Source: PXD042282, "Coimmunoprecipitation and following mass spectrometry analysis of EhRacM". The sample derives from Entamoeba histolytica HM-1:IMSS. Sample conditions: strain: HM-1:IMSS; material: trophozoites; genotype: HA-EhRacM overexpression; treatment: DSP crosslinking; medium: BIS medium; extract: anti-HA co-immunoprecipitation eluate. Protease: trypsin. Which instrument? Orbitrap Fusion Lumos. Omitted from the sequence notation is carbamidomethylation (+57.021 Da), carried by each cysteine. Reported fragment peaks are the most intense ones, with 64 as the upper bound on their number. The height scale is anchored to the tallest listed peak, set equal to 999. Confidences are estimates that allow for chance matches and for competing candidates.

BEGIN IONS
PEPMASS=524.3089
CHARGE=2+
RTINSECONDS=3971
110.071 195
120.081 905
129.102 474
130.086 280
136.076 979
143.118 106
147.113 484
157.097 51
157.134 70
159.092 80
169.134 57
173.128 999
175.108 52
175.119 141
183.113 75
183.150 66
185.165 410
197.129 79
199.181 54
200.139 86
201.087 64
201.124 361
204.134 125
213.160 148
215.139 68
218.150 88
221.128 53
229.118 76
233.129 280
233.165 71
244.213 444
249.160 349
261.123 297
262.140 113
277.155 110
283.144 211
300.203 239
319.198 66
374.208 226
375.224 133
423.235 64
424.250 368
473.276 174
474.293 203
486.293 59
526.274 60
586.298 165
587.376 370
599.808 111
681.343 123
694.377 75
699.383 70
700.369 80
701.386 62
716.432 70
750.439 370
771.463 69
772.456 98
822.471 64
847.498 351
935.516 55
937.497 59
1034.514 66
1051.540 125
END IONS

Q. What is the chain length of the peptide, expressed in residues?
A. A total of 9 residues.

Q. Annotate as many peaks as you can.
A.
  173.128 a2
  136.076 immonium Y
  147.113 y1
  129.102 y1-H2O
  587.376 y5
  750.439 y6
  424.250 y7++
  201.124 b2
  847.498 y7
  249.160 YI-CO internal
  261.123 PY internal
  233.129 PY-CO internal
  130.086 y1-NH3
  374.208 LPY internal
  474.293 y4
  473.276 PYIV internal
  375.224 y3
  262.140 y2
  277.155 YI internal
  229.118 LD internal
  183.113 b2-H2O
  701.386 PYIVLD internal

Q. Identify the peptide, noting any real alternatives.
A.
- SLPYIVLDK [secure]
Probable second peptide in the scan: VIYFNDKDLFTAK [z=3] - b2 213.160, y2 218.150, y3 319.198, y6 694.377, y7 822.471, y8 937.497, y9 1051.540